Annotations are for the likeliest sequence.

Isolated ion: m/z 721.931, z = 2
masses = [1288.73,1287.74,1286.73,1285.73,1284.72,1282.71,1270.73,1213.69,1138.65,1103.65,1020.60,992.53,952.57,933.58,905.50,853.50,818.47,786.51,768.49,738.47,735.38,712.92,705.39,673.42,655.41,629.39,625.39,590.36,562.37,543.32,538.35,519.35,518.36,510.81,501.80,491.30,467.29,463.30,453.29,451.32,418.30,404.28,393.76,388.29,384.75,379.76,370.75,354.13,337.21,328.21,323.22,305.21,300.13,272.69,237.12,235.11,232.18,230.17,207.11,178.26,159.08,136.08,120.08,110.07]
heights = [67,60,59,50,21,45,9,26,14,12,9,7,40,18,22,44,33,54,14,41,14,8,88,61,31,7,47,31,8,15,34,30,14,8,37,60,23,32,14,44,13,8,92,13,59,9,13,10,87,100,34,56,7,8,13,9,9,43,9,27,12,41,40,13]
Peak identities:
mz,ion
305.21,whole tag
451.32,y1
463.30,a1
491.30,b1
538.35,y2
562.37,a2
590.36,b2
625.39,y3
705.39,b3
712.92,prec-H2O++
738.47,y4
818.47,b4
853.50,y5
905.50,b5
952.57,y6
992.53,b6
Ranked matches:
* [TMTpro]-WVDLSSK[TMTpro]	0.99
Elemental formula: C54[13C]14H109N11[15N]4O18
Calculated monoisotopic mass: 1441.8426 Da
Explained intensity: 30%
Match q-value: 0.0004
Species: Mus musculus
Measured neutral mass: 1441.847 Da

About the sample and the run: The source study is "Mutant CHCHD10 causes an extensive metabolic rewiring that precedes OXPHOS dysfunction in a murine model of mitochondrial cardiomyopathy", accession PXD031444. Sample from Mus musculus. Recorded for this sample: material: heart. The proteins had been digested by trypsin. MS2 spectra: HCD, acquired on Orbitrap Fusion Lumos.